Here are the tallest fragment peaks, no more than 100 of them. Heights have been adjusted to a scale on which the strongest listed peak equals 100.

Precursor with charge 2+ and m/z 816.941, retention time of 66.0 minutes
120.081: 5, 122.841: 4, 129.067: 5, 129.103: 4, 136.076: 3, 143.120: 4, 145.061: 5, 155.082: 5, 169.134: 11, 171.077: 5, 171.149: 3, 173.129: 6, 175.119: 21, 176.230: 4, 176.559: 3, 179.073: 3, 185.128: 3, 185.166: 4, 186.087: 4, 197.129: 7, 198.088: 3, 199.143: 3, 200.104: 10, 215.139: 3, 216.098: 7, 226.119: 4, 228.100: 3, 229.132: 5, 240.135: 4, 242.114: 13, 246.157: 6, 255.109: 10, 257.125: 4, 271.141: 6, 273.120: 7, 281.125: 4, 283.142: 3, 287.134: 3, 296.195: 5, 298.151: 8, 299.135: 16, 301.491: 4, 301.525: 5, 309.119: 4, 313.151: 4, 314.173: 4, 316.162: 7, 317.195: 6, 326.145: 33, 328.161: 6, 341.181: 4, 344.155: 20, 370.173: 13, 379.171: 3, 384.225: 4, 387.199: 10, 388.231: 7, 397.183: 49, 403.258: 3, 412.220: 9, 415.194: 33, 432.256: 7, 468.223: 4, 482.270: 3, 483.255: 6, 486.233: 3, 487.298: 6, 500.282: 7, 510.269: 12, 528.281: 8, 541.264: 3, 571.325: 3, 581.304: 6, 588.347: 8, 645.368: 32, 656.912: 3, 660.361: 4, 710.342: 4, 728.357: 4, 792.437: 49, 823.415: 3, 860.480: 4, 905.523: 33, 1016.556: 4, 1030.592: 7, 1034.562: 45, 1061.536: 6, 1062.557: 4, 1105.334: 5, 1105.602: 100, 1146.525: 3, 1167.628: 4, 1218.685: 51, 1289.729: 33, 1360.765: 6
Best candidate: SGAGAAIAELFGTVAAAR
How sure: 0.99
Not ruled out: nothing close
Mods: none; Elemental formula: C71H117N21O23; Theoretical neutral mass: 1631.8631 Da; Intensity explained: 72%; Measured neutral mass: 1631.867 Da
Labelled peaks:
- 120.081: immonium F
- 129.067: GA internal
- 145.061: b2
- 175.119: y1
- 185.128: AI internal
- 186.087: GAG internal
- 198.088: b3-H2O
- 200.104: AGA internal
- 216.098: b3
- 229.132: y2-NH3
- 246.157: y2
- 255.109: b4-H2O
- 257.125: GAGA internal
- 271.141: AGAA internal
- 273.120: b4
- 314.173: IAE internal
- 316.162: a5
- 317.195: y3
- 326.145: b5-H2O
- 344.155: b5
- 387.199: a6
- 388.231: y4
- 397.183: b6-H2O
- 415.194: b6
- 487.298: y5
- 500.282: a7
- 510.269: b7-H2O
- 528.281: b7
- 571.325: y6-NH3
- 581.304: b8-H2O
- 588.347: y6
- 645.368: y7
- 710.342: b9-H2O
- 728.357: b9
- 792.437: y8
- 905.523: y9
- 1016.556: y10-H2O
- 1034.562: y10
- 1105.602: y11
- 1218.685: y12
- 1289.729: y13
- 1360.765: y14

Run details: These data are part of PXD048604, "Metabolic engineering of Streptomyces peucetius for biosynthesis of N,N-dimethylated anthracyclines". Sample organism: Streptomyces peucetius subsp. caesius. Proteolytic enzyme: trypsin. The measurements used Q Exactive HF as the mass spectrometer and HCD for fragmentation.